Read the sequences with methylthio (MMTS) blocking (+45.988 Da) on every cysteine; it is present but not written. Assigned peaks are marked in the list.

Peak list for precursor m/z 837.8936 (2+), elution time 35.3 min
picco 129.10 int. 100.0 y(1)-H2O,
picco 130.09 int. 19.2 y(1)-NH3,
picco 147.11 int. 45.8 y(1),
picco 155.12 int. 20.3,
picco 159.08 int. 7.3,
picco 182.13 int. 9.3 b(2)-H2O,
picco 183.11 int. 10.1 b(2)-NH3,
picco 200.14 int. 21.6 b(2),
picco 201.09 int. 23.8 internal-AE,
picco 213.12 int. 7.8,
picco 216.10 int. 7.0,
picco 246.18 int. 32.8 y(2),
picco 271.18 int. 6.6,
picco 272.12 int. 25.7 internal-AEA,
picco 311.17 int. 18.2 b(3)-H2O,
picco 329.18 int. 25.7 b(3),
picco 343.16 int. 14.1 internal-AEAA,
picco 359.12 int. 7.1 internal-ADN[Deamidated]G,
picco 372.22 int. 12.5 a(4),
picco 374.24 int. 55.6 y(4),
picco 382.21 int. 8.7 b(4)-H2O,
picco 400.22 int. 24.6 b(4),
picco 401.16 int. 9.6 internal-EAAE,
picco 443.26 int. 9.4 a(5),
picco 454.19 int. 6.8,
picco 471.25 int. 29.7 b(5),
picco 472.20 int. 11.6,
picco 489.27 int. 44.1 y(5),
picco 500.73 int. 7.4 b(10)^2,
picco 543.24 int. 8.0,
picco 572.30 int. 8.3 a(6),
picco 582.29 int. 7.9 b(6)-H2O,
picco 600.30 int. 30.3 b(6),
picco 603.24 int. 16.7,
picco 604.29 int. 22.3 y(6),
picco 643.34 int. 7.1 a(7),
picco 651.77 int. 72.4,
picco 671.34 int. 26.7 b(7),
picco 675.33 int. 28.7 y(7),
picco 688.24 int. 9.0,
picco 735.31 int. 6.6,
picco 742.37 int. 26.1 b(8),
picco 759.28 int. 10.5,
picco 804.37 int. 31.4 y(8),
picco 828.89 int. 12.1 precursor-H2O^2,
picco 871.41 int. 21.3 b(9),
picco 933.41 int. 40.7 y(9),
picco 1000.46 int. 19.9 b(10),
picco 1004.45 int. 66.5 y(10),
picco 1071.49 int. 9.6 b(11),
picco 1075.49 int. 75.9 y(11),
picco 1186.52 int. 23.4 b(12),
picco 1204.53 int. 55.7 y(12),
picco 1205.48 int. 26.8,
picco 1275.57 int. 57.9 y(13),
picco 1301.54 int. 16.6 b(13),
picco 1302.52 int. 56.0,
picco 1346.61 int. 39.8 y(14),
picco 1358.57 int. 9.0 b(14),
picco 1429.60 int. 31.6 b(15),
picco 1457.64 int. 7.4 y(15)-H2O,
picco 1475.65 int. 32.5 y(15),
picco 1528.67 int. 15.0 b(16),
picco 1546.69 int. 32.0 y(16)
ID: KAEAAEAAEEADN[Deamidated]GAVK
Confidence in the match: 99%
Other possibilities: none in contention
Theoretical neutral mass: 1673.7744 Da
Mass error: -1.1 ppm
Bonds covered: 16 of 16
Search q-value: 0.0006
Precursor neutral mass: 1673.773 Da
Order not shown by the fragments: none

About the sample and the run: Material from Marchantia polymorpha was analysed. Proteins were subjected to digestion with trypsin. Recorded with HCD fragmentation (instrument: Orbitrap Exploris 480).